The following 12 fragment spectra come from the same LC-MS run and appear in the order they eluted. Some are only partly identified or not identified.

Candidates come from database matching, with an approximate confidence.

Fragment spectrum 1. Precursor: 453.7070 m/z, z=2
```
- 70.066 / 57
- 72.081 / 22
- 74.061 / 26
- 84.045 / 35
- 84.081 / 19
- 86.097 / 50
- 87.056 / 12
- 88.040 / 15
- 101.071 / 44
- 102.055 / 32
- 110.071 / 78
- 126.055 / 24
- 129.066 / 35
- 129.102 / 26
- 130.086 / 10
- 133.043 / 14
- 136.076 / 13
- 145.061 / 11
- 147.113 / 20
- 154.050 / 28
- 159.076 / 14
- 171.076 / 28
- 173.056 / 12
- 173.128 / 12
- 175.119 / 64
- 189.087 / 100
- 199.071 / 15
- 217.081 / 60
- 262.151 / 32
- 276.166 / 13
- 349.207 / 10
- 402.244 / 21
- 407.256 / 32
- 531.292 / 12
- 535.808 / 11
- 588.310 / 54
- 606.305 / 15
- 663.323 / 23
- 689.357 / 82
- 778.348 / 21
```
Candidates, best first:
#1 GADGGC[Carbamidomethyl]ITR (firm)
Intensity explained: 27% | Bonds covered: 5 of 8 | Protein's organism: Mus musculus | Neutral mass: 905.399 Da | Order taken from the database: G1-A2, G5-I7
Peak annotations:
y1+: 175.119
y2+: 276.166
y5+: 606.305
y6+: 663.323
y7+: 778.348
b2+: 129.066
a2+: 101.071
imm(T): 74.061
imm(L/I): 86.097
imm(D): 88.040
imm(C(cam)): 133.043

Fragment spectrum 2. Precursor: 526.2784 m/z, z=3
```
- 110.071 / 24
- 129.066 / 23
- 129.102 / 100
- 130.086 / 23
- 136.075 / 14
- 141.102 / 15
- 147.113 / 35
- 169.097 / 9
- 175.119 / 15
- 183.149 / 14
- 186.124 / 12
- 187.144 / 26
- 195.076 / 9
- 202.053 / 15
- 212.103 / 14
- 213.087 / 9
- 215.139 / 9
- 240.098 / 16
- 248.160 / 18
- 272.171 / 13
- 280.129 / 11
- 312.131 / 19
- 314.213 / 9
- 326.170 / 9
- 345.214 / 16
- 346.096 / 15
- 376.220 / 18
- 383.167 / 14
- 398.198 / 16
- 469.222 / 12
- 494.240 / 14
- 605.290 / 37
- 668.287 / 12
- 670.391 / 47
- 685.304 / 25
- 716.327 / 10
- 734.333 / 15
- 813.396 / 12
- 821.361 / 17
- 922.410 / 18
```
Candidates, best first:
#1 [Carbamidomethyl]-KVEKITSEGGDGATK (tentative)
#2 K[Carbamidomethyl]VEKITSEGGDGATK (speculative)
Too few site-determining ions to place the modification firmly.
Neutral mass: 1575.813 Da
Peak annotations for the first candidate:
y1+: 147.113
y2+: 248.160
y4+: 376.220
y7+: 605.290
y8+: 734.333
y9+: 821.361
y10+: 922.410
b1+: 186.124
y1-H2O+: 129.102
y1-NH3+: 130.086
y8-H2O+: 716.327

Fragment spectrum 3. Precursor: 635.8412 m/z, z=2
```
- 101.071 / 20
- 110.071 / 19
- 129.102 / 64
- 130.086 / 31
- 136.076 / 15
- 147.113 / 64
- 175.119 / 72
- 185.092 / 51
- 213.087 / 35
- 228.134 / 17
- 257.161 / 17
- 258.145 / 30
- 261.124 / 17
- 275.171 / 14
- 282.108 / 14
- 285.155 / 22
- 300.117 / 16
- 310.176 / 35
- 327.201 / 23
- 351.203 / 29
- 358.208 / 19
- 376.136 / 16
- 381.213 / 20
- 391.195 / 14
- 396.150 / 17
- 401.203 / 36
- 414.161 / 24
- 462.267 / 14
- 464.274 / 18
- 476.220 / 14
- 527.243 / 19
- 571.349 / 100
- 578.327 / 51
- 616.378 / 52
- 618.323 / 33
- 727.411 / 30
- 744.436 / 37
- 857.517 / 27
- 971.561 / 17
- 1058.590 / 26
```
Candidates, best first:
#1 DPSNLQGK[Carbamidomethyl]VQK (fair)
Neutral mass: 1269.668 Da
Peak annotations:
y1+: 147.113
y2+: 275.171
y5+: 616.378
y6+: 744.436
y7+: 857.517
y8+: 971.561
y9+: 1058.590
y10++: 578.327
b2+: 213.087
b3+: 300.117
b4+: 414.161
b5+: 527.243
y1-H2O+: 129.102
y1-NH3+: 130.086
y2-H2O+: 257.161
y2-NH3+: 258.145
y6-NH3+: 727.411
b3-H2O+: 282.108
b4-H2O+: 396.150
a2+: 185.092
NL internal: 228.134
imm(Q): 101.071

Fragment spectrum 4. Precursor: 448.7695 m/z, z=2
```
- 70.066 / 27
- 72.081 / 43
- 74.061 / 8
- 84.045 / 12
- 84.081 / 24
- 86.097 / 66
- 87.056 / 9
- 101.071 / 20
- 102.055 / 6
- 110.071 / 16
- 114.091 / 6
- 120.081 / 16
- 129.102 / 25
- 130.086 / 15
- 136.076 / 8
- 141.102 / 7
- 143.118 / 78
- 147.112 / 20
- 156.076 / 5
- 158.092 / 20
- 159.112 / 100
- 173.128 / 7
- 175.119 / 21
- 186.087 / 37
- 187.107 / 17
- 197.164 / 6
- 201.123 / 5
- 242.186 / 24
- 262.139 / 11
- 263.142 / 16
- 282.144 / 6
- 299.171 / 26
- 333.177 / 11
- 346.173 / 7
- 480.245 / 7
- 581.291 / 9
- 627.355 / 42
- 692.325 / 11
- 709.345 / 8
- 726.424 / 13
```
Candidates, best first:
#1 [Carbamidomethyl]-IVTTHIR (tentative)
Neutral mass: 895.524 Da
Peak annotations:
y1+: 175.119
y5+: 627.355
y6+: 726.424
y1-NH3+: 158.092
a1+: 143.118
a2+: 242.186
imm(V): 72.081
imm(T): 74.061
imm(L/I): 86.097
imm(H): 110.071

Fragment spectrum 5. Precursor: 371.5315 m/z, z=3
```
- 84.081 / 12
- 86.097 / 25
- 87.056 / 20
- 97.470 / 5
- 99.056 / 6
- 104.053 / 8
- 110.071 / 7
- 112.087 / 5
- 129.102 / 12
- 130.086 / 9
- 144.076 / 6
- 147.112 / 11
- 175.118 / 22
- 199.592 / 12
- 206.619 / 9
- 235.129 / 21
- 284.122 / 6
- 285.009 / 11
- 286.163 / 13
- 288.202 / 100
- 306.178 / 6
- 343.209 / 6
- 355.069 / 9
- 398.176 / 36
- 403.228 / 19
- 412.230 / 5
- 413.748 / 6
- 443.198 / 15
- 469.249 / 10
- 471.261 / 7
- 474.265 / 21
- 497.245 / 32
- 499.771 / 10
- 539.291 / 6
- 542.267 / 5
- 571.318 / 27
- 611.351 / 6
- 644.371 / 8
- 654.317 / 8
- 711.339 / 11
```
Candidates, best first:
#1 [Carbamidomethyl]-GGDRVPADLR (fair)
#2 [Carbamidomethyl]-GGDRVPADIR (speculative)
I/L variants: identical fragment masses.
Neutral mass: 1111.573 Da
Peak annotations for the first candidate:
y1+: 175.118
y2+: 288.202
y3+: 403.228
y4+: 474.265
y5+: 571.318
y5++: 286.163
y7++: 413.748
y8++: 471.261
y9++: 499.771
b4+: 443.198
b5+: 542.267
a1+: 87.056
a2+: 144.076
PAD internal: 284.122
imm(L/I): 86.097
imm(R-NH3): 112.087

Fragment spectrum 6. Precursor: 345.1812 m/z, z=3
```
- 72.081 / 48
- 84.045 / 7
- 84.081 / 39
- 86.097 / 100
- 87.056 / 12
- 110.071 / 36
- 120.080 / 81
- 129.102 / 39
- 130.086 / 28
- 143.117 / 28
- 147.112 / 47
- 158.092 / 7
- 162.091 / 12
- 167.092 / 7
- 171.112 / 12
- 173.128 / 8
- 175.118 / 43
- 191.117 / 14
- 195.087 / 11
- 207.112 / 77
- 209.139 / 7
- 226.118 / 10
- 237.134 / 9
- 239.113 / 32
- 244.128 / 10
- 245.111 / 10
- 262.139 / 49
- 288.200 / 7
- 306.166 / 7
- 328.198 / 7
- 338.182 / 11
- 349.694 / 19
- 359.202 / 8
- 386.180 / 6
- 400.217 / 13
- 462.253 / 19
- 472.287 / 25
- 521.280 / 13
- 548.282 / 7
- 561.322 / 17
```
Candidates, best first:
#1 SFTHVSIN[Deamidated]K (firm)
Intensity explained: 74% | Bonds covered: 6 of 8 | Protein's organism: Mus musculus | Neutral mass: 1032.522 Da | Order taken from the database: S1-F2, S6-I7
Peak annotations:
y1+: 147.112
y2+: 262.139
y4+: 462.253
y5+: 561.322
y6++: 349.694
y7++: 400.217
y1-H2O+: 129.102
y1-NH3+: 130.086
y2-H2O+: 244.128
y2-NH3+: 245.111
a2+: 207.112
HV-CO internal: 209.139
HV internal: 237.134
TH internal: 239.113
THV internal: 338.182
FTH internal: 386.180
imm(V): 72.081
imm(K-NH3): 84.081
imm(L/I): 86.097
imm(H): 110.071
imm(F): 120.080

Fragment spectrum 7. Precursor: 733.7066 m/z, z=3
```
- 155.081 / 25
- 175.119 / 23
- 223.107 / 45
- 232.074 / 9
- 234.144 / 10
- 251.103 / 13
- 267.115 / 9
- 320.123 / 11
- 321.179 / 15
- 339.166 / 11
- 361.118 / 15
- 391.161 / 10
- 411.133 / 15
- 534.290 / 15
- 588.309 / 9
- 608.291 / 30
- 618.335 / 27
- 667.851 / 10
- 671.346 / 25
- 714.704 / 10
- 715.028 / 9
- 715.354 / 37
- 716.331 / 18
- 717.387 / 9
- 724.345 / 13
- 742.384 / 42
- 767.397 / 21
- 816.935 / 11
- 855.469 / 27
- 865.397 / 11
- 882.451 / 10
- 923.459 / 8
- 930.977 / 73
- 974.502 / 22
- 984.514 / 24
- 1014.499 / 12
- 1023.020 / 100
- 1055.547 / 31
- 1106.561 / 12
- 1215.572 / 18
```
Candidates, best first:
#1 GPPSPMVAQGTQTPHRPSTPR (good)
Intensity explained: 39% | Bonds covered: 9 of 20 | Protein's organism: Mus musculus | Neutral mass: 2198.098 Da | Order taken from the database: A8-Q9, G10-P20
Peak annotations:
y1+: 175.119
y12++: 667.851
y14++: 767.397
y15++: 816.935
y16++: 882.451
y17++: 930.977
y18++: 974.502
y19++: 1023.020
y20+++: 714.704
b2+: 155.081
b4+: 339.166
y19-NH3++: 1014.499

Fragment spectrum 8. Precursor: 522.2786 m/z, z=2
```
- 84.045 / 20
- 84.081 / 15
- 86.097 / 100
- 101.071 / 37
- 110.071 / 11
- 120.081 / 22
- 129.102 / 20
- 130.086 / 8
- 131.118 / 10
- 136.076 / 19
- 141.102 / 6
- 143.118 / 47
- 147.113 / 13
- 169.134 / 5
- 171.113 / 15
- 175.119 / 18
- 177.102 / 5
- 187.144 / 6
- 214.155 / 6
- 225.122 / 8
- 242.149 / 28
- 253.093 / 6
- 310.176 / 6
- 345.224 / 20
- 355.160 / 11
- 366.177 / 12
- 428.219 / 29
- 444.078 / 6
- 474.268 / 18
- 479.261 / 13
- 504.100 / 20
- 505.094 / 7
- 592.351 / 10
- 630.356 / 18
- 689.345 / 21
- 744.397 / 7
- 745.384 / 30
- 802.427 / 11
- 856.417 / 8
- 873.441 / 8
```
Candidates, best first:
#1 GLQN[Deamidated]GVEGLR (firm)
Intensity explained: 59% | Bonds covered: 6 of 9 | Protein's organism: Mus musculus | Neutral mass: 1042.543 Da | Order taken from the database: G1-L2, G5-V6, G8-L9
Peak annotations:
y1+: 175.119
y3+: 345.224
y4+: 474.268
y6+: 630.356
y7+: 745.384
y8+: 873.441
b2+: 171.113
y8-NH3+: 856.417
y8-H2O++: 428.219
a2+: 143.118
LQ-CO internal: 214.155
LQ internal: 242.149
imm(E-H2O): 84.045
imm(L/I): 86.097
imm(Q): 101.071

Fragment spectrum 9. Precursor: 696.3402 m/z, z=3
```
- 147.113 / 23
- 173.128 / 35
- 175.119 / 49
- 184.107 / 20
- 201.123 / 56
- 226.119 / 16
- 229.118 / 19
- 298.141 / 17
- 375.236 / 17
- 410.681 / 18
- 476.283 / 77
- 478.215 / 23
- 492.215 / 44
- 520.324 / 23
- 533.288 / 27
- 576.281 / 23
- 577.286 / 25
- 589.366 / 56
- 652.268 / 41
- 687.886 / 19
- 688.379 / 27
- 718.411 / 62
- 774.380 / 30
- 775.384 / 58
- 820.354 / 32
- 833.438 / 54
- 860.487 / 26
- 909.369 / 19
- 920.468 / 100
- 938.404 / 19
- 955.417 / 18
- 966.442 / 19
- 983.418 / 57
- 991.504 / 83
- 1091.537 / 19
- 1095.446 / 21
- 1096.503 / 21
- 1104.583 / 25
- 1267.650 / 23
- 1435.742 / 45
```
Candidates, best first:
#1 [Carbamidomethyl]-VNDEHPAYLASDEITTVR (fair)
#2 VNDEH[Carbamidomethyl]PAYLASDEITTVR (speculative)
Too few site-determining ions to place the modification firmly.
Neutral mass: 2085.999 Da
Peak annotations for the first candidate:
y1+: 175.119
y3+: 375.236
y4+: 476.283
y5+: 589.366
y6+: 718.411
y7+: 833.438
y8+: 920.468
y9+: 991.504
y10+: 1104.583
y11+: 1267.650
y13+: 1435.742
b5+: 652.268
b7+: 820.354
b7++: 410.681
b8+: 983.418
b8++: 492.215
b9+: 1096.503
TV-CO internal: 173.128
TV internal: 201.123

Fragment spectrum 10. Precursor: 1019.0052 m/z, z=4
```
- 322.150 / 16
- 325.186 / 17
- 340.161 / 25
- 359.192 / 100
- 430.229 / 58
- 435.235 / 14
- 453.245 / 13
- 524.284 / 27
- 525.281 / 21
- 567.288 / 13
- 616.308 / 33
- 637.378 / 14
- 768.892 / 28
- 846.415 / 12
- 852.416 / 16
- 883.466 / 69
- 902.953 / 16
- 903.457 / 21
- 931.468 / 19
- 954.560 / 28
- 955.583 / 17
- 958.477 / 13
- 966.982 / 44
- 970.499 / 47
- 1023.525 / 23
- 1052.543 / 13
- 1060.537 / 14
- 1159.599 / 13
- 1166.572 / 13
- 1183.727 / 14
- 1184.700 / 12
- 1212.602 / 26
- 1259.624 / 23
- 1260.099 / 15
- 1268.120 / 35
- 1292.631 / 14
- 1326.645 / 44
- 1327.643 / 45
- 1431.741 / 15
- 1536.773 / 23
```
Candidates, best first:
#1 LASGGDPTYAFNIRFTGEEVHGTSGSFRHFLWQVC[Carbamidomethyl]K at M+1 (tentative)
#2 VFSTC[Carbamidomethyl]GSHLTVVVLYYGSGIFAYMRPNSKTMSEKDK (speculative)
Another sequence also explains some of the peaks.
Neutral mass: 4071.992 Da (M+1 peak)
Peak annotations for the first candidate:
y17++: 1023.525
b26++: 1326.645

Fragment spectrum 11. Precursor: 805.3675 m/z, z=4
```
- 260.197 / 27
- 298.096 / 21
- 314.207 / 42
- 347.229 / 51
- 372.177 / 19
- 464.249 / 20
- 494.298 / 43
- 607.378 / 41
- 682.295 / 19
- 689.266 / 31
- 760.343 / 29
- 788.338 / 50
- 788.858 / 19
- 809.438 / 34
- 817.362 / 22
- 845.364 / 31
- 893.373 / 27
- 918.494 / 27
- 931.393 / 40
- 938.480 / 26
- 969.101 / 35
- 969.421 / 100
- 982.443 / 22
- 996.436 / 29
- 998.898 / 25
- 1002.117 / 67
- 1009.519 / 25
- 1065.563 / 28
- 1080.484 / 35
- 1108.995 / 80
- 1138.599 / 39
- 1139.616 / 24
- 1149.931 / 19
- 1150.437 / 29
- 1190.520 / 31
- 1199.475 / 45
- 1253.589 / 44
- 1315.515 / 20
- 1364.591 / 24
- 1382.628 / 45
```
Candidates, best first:
#1 TLVLDC[Carbamidomethyl]HYPEDEIGH[Carbamidomethyl]EDEAESDIFSIK (speculative)
#2 TLVLDC[Carbamidomethyl]H[Carbamidomethyl]YPEDEIGHEDEAESDIFSIK (speculative)
#3 TLVLDC[Carbamidomethyl]HYPE[Carbamidomethyl]DEIGHEDEAESDIFSIK (speculative)
#4 TLVLDC[Carbamidomethyl]HYPEDE[Carbamidomethyl]IGHEDEAESDIFSIK (speculative)
Too few site-determining ions to place the modification firmly.
Neutral mass: 3217.441 Da
Peak annotations for the first candidate:
y2+: 260.197
y3+: 347.229
y4+: 494.298
y5+: 607.378
y7+: 809.438
y8+: 938.480
y9+: 1009.519
y11+: 1253.589
y12+: 1382.628
y13++: 788.858
y14++: 817.362
y19++: 1108.995
y20++: 1190.520
y23+++: 931.393
y25+++: 1002.117
b3+: 314.207
C[Carbamidomethyl]H internal: 298.096

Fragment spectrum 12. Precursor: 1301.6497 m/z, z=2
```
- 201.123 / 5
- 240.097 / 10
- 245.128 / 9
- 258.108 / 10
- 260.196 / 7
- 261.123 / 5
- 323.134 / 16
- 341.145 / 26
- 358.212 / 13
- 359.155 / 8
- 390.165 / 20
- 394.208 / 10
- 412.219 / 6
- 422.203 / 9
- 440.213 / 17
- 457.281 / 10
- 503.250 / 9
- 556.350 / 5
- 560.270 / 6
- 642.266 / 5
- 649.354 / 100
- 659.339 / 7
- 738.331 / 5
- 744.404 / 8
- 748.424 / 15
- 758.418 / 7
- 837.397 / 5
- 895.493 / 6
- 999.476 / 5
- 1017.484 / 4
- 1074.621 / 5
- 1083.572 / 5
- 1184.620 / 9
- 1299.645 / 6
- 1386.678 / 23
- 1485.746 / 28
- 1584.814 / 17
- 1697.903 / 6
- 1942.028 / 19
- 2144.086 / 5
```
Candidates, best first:
#1 EQTVSDPFLVVSN[Deamidated]TSTFVPYEIK at M+1 (good)
Intensity explained: 83% | Bonds covered: 15 of 22 | Protein's organism: Mus musculus | Neutral mass: 2601.285 Da (M+1 peak) | Order taken from the database: E1-Q2, S5-D6, P7-F8, S15-T16, P19-E21, I22-K23
Peak annotations:
y2+: 260.196
y5+: 649.354
y6+: 748.424
y7+: 895.493
y9+: 1083.572
y10+: 1184.620
y11+: 1299.645
y12+: 1386.678
y13+: 1485.746
y14+: 1584.814
y15+: 1697.903
y17+: 1942.028
y19+: 2144.086
b2+: 258.108
b3+: 359.155
b9+: 1017.484
b2-H2O+: 240.097
b3-H2O+: 341.145
b4-H2O+: 440.213
b6-H2O+: 642.266
b9-H2O+: 999.476
TV internal: 201.123
PF internal: 245.128
PY internal: 261.123
PFL internal: 358.212
PYE internal: 390.165
PFLV internal: 457.281
PYEI internal: 503.250
PFLVV internal: 556.350

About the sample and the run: Material from Mus musculus was analysed. Peptides were produced with trypsin as the protease. Setup: Q Exactive Plus, HCD.